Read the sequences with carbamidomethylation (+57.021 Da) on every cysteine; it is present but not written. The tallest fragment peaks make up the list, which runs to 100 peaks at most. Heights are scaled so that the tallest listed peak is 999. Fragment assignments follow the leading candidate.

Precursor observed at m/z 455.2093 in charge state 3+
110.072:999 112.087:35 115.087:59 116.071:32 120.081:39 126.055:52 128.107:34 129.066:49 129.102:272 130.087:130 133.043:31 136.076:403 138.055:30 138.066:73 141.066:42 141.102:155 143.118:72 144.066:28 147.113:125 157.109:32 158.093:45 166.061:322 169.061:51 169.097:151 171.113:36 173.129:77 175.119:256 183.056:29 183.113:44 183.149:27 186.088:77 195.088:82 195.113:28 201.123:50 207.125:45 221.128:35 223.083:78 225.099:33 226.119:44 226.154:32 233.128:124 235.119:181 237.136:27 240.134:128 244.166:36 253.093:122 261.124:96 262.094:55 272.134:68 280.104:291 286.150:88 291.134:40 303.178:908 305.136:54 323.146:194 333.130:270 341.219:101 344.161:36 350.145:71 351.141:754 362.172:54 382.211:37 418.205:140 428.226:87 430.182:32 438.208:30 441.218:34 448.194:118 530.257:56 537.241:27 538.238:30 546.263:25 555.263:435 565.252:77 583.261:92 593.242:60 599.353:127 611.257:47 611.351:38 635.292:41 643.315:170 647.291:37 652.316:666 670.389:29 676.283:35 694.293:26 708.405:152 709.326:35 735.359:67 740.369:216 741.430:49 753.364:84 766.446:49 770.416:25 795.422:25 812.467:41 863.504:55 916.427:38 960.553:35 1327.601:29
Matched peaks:
175.119 y1
303.178 y2
418.205 y3
555.263 y4
652.316 y5
753.364 y6
916.427 y7
166.061 b1
223.083 b2
280.104 b3
351.141 b4
448.194 b5
611.257 b6
157.109 y1-H2O
158.093 y1-NH3
286.150 y2-NH3
538.238 y4-NH3
635.292 y5-NH3
735.359 y6-H2O
262.094 b3-H2O
333.130 b4-H2O
430.182 b5-H2O
593.242 b6-H2O
694.293 b7-H2O
138.066 a1
195.088 a2
323.146 a4
583.261 a6
129.066 GA internal
141.102 AP-CO internal
169.097 AP internal
186.088 GGA internal
207.125 PH-CO internal
225.099 HD-CO internal
226.119 GAP internal
233.128 PY-CO internal
235.119 PH internal
253.093 HD internal
261.124 PY internal
344.161 PYT-H2O internal
350.145 PHD internal
362.172 PYT internal
110.072 imm(H)
112.087 imm(R-NH3)
136.076 imm(Y)
Peptide call: (fo)-HGGAPYTPHDQR
Estimated confidence: highly likely
Next best: none
Mods: formylation on the N-terminus
Formula: C58H82N20O19
Precursor mass error: -0.3 ppm
Backbone bonds with an ion: 11 of 11
Measured neutral mass: 1362.606 Da
Order taken from the database: none

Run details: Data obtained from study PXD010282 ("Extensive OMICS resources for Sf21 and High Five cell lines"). Species in the dataset: Spodoptera frugiperda and Trichoplusia ni. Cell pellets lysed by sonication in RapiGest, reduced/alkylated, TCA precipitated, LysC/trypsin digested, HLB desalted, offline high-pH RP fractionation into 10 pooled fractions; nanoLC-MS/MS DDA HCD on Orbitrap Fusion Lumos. Recorded for this sample: strain: Sf21; material: cells; extract: tryptic peptides, high pH reversed-phase prefractionated; method: MaxQuant Andromeda peak list, HCD FTMS. Digest: trypsin. Multiply charged fragments may be listed at their singly charged m/z, since the data were charge-deconvoluted.